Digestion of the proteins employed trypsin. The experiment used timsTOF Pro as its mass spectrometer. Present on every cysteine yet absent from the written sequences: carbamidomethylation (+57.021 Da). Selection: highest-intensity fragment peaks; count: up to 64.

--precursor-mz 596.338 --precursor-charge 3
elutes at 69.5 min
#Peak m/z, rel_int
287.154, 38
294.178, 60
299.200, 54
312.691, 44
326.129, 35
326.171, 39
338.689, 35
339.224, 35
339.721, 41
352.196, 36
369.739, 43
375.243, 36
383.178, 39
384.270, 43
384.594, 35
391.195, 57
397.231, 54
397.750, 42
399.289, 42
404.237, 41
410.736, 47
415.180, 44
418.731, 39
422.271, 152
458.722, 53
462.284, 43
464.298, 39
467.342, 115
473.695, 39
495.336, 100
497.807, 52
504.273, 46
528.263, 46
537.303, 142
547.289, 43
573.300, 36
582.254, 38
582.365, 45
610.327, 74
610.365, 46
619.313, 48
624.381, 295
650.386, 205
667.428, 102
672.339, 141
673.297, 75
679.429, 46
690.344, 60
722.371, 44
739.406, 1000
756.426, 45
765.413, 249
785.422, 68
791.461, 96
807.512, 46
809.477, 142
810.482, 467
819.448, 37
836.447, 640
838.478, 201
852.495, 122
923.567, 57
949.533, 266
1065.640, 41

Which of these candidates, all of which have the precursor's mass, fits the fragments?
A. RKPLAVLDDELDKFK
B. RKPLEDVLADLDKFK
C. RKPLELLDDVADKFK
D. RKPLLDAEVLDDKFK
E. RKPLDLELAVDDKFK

Answer B: RKPLEDVLADLDKFK. b and y ions with a match: 5 for A, 13 for B, 6 for C, 6 for D and 6 for E.

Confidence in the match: 99%
Peak labels: {"294.18": "y(2)", "312.69": "b(5)^2+", "391.20": "int DKF", "410.74": "b(7)-H2O^2+", "415.18": "int ADLD", "418.73": "y(7)^2+", "422.27": "y(3)", "467.34": "a(4)", "495.34": "b(4)", "537.30": "y(4)", "624.38": "b(5)", "650.39": "y(5)", "722.37": "b(6)-NH3", "739.41": "b(6)", "765.41": "y(6)", "810.48": "a(7)", "836.45": "y(7)", "838.48": "b(7)", "949.53": "y(8)"}